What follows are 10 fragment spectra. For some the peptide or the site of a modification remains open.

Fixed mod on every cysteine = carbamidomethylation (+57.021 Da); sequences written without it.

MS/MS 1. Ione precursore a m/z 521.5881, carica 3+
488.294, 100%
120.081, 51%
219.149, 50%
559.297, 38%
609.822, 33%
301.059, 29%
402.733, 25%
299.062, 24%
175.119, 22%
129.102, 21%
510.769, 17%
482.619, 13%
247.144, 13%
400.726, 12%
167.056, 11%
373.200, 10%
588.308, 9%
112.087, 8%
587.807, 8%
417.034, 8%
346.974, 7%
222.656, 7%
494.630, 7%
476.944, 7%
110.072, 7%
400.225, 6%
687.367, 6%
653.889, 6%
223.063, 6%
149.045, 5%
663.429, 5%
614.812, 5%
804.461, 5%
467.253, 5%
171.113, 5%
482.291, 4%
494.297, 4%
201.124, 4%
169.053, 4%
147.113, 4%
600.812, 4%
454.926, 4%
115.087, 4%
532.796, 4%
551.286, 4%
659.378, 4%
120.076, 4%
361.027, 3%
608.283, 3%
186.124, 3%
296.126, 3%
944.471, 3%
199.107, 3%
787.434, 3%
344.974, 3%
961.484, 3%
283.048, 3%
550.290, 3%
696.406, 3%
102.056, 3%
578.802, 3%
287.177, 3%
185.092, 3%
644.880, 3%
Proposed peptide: FVTPSEPVAHS[Phospho]RR [almost certain]
Bond coverage: 3 of 12
Observed mass: 1561.742 Da
Peak annotations: y1 = 175.119, y10 2+ = 608.283, b2 = 247.144, y7-H3PO4 = 804.461, y7-H3PO4 2+ = 402.733, y8-H3PO4 2+ = 467.253, y9-H3PO4 2+ = 510.769, y10-H3PO4 2+ = 559.297, y11-H3PO4 2+ = 609.822, y12-H3PO4 2+ = 659.378, a2 = 219.149, immonium E = 102.056, immonium H = 110.072, immonium R-NH3 = 112.087, immonium F = 120.081

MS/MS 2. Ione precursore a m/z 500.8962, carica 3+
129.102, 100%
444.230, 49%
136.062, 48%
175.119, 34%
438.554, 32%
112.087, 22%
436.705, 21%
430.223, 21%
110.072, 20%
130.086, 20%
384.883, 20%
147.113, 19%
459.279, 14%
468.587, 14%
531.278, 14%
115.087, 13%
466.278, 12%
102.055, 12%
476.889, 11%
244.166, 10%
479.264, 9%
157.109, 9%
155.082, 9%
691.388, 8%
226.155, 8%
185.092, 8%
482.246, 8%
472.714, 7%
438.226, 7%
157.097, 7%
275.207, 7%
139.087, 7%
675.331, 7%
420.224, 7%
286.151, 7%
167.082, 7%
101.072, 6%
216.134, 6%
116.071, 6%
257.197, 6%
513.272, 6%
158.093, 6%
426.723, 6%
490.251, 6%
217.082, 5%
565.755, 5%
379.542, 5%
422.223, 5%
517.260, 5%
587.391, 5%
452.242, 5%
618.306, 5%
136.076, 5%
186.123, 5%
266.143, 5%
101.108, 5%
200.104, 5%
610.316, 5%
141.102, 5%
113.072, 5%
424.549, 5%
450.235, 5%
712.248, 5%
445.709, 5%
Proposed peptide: unassigned
Observed mass: 1499.667 Da

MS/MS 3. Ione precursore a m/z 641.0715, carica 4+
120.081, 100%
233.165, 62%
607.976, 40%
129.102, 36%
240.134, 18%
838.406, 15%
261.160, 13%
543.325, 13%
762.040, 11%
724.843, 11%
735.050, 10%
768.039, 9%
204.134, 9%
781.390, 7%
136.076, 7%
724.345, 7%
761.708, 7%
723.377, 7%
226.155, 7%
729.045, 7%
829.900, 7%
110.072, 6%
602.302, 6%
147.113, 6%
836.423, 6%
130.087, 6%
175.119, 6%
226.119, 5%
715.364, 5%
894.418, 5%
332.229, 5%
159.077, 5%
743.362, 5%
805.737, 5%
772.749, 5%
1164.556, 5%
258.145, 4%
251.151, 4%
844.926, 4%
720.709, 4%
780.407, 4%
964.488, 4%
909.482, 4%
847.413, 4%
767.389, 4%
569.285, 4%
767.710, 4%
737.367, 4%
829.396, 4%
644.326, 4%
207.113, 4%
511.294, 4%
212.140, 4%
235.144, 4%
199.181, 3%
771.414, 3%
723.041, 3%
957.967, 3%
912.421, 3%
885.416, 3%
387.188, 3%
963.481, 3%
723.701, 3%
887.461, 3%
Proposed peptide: FLGTVEKEATFSNPKTTS[Phospho]PNKGK [more likely than not] / FLGTVEKEATFSNPKT[Phospho]TSPNKGK [less likely] / FLGTVEKEATFSNPKTT[Phospho]SPNKGK [less likely]
Observed mass: 2560.257 Da
Peak annotations for the first candidate: y1 = 147.113, y2 = 204.134, y3 = 332.229, y5 = 543.325, y8 = 912.421, y10 2+ = 569.285, y13 2+ = 743.362, y15 2+ = 829.396, y17 2+ = 957.967, y21 3+ = 767.710, b2 = 261.160, y1-H2O = 129.102, y1-NH3 = 130.087, y8-H2O = 894.418, y15-H3PO4 2+ = 780.407, y16-H3PO4 2+ = 844.926, y16-NH3 2+ = 885.416, b8-NH3 = 887.461, a2 = 233.165, GT internal = 159.077, PK internal = 226.155, EK-H2O internal = 240.134, EK internal = 258.145, EKE internal = 387.188, immonium F = 120.081, y21 3+ 13C = 768.039, y15 2+ 13C = 829.900

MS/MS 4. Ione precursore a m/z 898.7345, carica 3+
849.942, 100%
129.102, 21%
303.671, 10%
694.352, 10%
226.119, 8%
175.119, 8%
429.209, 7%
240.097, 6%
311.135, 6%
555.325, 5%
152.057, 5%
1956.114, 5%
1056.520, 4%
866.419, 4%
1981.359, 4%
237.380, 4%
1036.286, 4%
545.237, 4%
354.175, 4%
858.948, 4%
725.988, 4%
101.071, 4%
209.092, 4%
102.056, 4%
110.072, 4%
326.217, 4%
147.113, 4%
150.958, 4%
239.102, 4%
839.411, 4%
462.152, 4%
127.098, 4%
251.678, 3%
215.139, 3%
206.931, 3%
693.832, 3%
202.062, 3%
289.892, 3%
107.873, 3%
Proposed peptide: no reliable match
Observed mass: 2693.182 Da

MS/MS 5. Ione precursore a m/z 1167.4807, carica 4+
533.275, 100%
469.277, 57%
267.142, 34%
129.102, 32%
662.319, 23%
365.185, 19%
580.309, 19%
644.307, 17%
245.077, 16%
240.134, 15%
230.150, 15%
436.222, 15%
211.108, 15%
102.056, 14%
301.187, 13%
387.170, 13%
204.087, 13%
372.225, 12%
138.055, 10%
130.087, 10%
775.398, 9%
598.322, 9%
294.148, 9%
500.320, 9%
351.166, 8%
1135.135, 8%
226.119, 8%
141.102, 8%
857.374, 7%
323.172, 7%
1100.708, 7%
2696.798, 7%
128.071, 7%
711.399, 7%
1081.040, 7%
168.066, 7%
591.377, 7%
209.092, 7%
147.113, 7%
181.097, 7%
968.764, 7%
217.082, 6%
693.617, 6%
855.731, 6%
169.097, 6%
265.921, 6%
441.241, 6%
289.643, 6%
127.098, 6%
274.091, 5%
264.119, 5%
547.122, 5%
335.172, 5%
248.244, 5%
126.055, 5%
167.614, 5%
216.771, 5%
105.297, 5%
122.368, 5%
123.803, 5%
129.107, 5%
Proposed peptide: not identified
Observed mass: 4665.894 Da

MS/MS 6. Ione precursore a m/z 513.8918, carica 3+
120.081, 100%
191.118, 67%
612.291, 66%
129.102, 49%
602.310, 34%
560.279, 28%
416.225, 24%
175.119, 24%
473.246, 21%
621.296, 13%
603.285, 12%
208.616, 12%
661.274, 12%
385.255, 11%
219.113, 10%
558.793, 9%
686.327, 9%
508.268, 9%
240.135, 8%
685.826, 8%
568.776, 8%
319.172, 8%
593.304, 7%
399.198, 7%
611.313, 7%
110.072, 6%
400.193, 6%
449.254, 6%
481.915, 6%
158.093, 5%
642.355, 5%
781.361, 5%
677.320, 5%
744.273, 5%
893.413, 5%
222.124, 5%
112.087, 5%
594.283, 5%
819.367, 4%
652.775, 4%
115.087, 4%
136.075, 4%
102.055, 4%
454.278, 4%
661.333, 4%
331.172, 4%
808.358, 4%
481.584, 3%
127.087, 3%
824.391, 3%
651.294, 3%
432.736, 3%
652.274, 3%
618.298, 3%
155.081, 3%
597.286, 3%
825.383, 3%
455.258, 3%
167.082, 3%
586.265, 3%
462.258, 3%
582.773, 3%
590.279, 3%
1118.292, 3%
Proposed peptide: AFSSRS[Phospho]YTSGPGSR [more likely than not] / AFSS[Phospho]RSYTSGPGSR [less likely]
Observed mass: 1538.654 Da
Peak annotations for the first candidate: y1 = 175.119, y3 = 319.172, y4 = 416.225, y4 2+ = 208.616, y5 = 473.246, y6 = 560.279, y7 = 661.333, y8 = 824.391, y12 2+ = 661.274, b2 = 219.113, y1-NH3 = 158.093, y4-NH3 = 399.198, y9-H3PO4 = 893.413, y11-H3PO4 2+ = 568.776, y12-H3PO4 2+ = 612.291, y12-H2O 2+ = 652.274, y13-H3PO4 2+ = 685.826, b6-H3PO4 = 618.298, b7-H3PO4 = 781.361, a2 = 191.118, GP-CO internal = 127.087, GP internal = 155.081, SSR internal = 331.172, immonium R-NH3 = 112.087, immonium F = 120.081, immonium Y = 136.075, y12-H2O 2+ 13C = 652.775, y13-H3PO4 2+ 13C = 686.327, y8 13C = 825.383

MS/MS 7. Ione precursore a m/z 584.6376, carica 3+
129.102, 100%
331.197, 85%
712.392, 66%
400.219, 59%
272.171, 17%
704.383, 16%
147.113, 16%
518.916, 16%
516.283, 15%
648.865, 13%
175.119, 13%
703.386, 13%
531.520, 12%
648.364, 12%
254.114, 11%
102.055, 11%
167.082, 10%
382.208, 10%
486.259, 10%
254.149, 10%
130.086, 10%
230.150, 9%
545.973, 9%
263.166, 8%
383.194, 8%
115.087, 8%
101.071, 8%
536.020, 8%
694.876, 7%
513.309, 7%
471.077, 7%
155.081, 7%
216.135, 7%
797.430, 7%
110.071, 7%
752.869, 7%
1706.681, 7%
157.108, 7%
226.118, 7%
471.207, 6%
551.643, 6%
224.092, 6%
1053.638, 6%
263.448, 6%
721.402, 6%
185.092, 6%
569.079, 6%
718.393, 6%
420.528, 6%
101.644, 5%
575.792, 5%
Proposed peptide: none found
Observed mass: 1750.891 Da

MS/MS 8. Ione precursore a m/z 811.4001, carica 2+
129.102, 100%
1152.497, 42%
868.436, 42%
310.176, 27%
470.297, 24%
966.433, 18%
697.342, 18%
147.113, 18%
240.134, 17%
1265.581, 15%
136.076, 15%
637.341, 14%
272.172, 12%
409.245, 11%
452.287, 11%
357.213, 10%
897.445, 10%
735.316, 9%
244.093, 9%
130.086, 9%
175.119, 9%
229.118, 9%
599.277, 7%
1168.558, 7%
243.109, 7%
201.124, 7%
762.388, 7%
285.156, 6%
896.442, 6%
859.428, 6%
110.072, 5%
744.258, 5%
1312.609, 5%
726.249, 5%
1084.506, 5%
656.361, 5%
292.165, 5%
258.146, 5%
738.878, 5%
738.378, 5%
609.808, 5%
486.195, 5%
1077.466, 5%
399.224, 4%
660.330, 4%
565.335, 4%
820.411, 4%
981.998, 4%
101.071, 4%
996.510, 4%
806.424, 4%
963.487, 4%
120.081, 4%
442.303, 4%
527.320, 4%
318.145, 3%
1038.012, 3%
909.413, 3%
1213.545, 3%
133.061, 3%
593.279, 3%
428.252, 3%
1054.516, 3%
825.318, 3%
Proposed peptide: VEKIGEGTY[Phospho]GVVYK [highly likely] / VEKIGEGT[Phospho]YGVVYK [less likely]
Bond coverage: 10 of 13
Observed mass: 1620.786 Da
Peak annotations for the first candidate: y1 = 147.113, y2 = 310.176, y3 = 409.245, y5 = 565.335, y7 = 909.413, y8 = 966.433, y10 = 1152.497, y11 = 1265.581, y12 2+ = 697.342, b2 = 229.118, b3 = 357.213, b4 = 470.297, b5 = 527.320, b6 = 656.361, b11 = 1213.545, b12 = 1312.609, y1-H2O = 129.102, y1-NH3 = 130.086, y2-H2O = 292.165, y9-H2O = 1077.466, b4-H2O = 452.287, a2 = 201.124, a4 = 442.303, EK-H2O internal = 240.134, GEG internal = 244.093, EK internal = 258.146, EKIG internal = 428.252, immonium Y = 136.076

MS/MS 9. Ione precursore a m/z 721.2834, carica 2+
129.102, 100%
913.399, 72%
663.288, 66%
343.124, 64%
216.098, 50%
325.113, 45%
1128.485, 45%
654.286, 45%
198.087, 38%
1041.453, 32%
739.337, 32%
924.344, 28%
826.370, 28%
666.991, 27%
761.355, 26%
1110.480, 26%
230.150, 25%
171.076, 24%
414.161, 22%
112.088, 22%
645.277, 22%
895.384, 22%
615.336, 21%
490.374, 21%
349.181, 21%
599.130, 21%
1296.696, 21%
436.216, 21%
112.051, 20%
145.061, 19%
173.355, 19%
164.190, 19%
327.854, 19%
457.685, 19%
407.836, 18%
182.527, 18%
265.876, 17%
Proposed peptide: QSSGASSSS[Phospho]FSSSR [about even] / QSSGASSS[Phospho]SFSSSR [about even]
Observed mass: 1440.552 Da
Peak annotations for the first candidate: y3 = 349.181, y4 = 436.216, y8 = 924.344, b2 = 216.098, y7-H3PO4 = 739.337, y8-H3PO4 = 826.370, y9-H3PO4 = 913.399, y11-H3PO4 = 1041.453, y12-H3PO4 = 1128.485, b2-H2O = 198.087, b4-NH3 = 343.124, b5-NH3 = 414.161, immonium R-NH3 = 112.088

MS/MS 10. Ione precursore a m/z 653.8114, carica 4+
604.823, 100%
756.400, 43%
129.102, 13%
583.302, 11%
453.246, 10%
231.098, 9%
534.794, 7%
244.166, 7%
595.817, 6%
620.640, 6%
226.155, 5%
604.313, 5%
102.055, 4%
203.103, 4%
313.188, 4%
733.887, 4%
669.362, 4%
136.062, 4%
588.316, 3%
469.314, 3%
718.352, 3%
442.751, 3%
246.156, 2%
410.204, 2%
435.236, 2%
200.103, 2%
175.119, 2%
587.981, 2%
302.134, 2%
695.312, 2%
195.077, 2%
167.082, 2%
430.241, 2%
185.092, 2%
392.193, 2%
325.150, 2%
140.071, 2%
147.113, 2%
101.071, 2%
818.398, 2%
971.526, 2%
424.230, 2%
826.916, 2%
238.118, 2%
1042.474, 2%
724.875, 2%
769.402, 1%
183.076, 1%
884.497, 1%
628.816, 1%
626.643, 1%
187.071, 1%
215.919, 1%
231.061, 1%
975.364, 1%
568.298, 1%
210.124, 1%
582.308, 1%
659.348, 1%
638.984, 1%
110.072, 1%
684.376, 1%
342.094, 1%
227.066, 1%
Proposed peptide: not identified
Observed mass: 2611.216 Da

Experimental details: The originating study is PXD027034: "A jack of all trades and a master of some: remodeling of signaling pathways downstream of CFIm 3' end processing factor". Derived from Homo sapiens. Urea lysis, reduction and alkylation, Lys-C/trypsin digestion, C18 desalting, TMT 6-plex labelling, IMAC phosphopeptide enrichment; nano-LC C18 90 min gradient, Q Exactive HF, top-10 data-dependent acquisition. The measurements were made on Q Exactive HF.